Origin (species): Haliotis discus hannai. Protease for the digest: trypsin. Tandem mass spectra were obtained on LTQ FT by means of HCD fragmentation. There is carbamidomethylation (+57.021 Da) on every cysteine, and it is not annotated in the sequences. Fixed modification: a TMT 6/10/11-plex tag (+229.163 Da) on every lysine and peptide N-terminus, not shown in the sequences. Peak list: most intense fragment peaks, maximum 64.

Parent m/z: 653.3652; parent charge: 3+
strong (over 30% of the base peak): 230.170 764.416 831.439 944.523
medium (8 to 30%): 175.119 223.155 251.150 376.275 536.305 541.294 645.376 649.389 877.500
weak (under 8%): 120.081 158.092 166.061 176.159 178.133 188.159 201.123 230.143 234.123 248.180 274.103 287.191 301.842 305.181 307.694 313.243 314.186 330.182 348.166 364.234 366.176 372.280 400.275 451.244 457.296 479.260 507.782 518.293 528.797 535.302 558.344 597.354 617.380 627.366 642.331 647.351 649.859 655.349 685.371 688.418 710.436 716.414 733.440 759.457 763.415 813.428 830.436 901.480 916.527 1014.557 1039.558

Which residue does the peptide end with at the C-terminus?
Lysine, symbol K.

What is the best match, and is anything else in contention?
GIGTSADIHLDICK
Confidence: 99%

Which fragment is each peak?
[(376.275, "y1 +K"), (536.305, "y2 +C"), (649.389, "y3 +I"), (764.416, "y4 +D"), (877.500, "y5 +L"), (1014.557, "y6 +H"), (507.782, "y6^2"), (287.191, "b1 +G"), (400.275, "b2 +I"), (457.296, "b3 +G"), (558.344, "b4 +T"), (645.376, "b5 +S"), (716.414, "b6 +A"), (831.439, "b7 +D"), (944.523, "b8 +I"), (541.294, "b9^2 +H"), (655.349, "b11^2 +LD"), (518.293, "y2-H2O"), (627.366, "b5-H2O"), (813.428, "b7-H2O"), (372.280, "a2"), (617.380, "a5"), (688.418, "a6"), (916.527, "a8"), (223.155, "internal-IH-CO"), (251.150, "internal-IH"), (274.103, "internal-SAD"), (364.234, "internal-IHL"), (366.176, "internal-DIH"), (479.260, "internal-DIHL"), (230.170, "cleaved tag")]

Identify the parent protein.
Hemocyanin type 1 (A0A7R6RYX0), residues 2411 to 2424.

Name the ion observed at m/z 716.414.
The peak at m/z 716.414 is the ion b6, which here means the first 6 residues (GIGTSA), charge 1+.